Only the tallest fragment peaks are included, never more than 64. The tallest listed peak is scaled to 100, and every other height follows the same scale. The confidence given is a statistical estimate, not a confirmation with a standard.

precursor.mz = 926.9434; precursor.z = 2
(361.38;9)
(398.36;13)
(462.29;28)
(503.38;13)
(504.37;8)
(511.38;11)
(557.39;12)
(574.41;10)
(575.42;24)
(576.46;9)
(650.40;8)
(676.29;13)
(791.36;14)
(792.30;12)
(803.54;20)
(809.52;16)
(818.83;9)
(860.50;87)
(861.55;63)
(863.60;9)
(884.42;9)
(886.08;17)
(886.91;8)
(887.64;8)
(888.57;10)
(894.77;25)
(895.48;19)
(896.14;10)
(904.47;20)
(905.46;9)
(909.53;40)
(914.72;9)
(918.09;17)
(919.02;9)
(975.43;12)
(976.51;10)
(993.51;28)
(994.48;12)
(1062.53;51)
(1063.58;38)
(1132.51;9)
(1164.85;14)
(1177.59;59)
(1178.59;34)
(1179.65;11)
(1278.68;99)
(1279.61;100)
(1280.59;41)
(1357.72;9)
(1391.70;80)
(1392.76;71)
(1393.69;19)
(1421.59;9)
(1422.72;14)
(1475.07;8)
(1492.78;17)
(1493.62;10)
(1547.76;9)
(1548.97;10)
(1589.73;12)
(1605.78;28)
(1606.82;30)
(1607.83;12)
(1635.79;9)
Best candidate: M[+15.9949]ASGVITDMAGNDAAAITK
Confidence: very strong
Modified residues: oxidation on M1; Elemental formula: C75H129N21O29S2; Monoisotopic mass: 1851.8706 Da; Share of listed intensity explained: 69%
Identified fragments: 1279.61 b13; 1278.68 y13; 860.50 y9; 1391.70 y14; 1392.76 y14 isotope; 1177.59 y12; 1062.53 y11; 1280.59 b13 isotope; 1063.58 y11 isotope; 1178.59 y12 isotope; 1606.82 b17 isotope; 993.51 b10; 1605.78 b17; 462.29 b5; 575.42 b6; 803.54 y8; 904.47 b9-H2O; 918.09 prec-H2O++; 1492.78 b16; 791.36 b8; 503.38 y5; 676.29 b7; 557.39 y6-NH3 or b6-H2O; 975.43 b10-H2O; 994.48 b10 isotope; 574.41 y6; 1493.62 b16 isotope; 905.46 b9-H2O isotope; 576.46 b6 isotope; 1547.76 y16; 361.38 y3; 1421.59 b15

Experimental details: Species listed for the study: Bathymodiolus thermophilus and Bathymodiolus azoricus. Conditions of this sample: material: gill tissue. The enzyme used for digestion was trypsin. Fragments were measured at unit resolution, so match them within 0.5 m/z.